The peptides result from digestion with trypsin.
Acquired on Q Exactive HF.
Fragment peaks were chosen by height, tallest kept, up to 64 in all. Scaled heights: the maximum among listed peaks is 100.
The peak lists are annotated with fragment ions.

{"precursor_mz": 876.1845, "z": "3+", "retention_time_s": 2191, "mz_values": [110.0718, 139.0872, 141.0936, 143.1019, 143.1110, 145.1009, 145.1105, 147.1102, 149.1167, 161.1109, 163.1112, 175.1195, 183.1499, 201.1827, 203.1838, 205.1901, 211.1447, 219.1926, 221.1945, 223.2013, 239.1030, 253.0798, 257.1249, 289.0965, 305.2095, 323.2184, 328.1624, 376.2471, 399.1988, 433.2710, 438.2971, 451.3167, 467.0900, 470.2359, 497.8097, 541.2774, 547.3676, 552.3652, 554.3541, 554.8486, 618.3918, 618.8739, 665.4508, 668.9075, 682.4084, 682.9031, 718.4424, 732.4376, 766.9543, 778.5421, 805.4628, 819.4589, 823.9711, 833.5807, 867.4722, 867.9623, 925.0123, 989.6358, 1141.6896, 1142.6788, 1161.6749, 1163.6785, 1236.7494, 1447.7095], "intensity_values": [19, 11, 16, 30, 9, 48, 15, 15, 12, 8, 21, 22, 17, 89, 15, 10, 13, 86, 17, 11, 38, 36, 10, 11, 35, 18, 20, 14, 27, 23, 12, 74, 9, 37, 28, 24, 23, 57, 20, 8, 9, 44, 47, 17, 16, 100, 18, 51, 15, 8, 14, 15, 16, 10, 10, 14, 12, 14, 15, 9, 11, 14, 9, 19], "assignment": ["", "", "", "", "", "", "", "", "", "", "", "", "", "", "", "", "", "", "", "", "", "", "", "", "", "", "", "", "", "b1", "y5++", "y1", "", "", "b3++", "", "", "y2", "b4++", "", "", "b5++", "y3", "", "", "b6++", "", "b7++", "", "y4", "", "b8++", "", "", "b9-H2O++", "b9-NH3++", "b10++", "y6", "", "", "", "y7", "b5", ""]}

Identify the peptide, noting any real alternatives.
(itraq8)-QK(itraq8)EIEQVC(pam)NPIITK(itraq8) (fairly high)

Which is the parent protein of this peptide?
Heat shock 70 kDa protein cognate 4 (C7M84_020402, A0A423SC79), residues 609 to 622 (other genes whose proteins hold it: 1).

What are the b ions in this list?
b1, b3, b4, b5, b6, b7, b8 and b10.

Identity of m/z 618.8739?
m/z 618.8739 corresponds to b5++, i.e. the first 5 residues (QKEIE), charge 2+.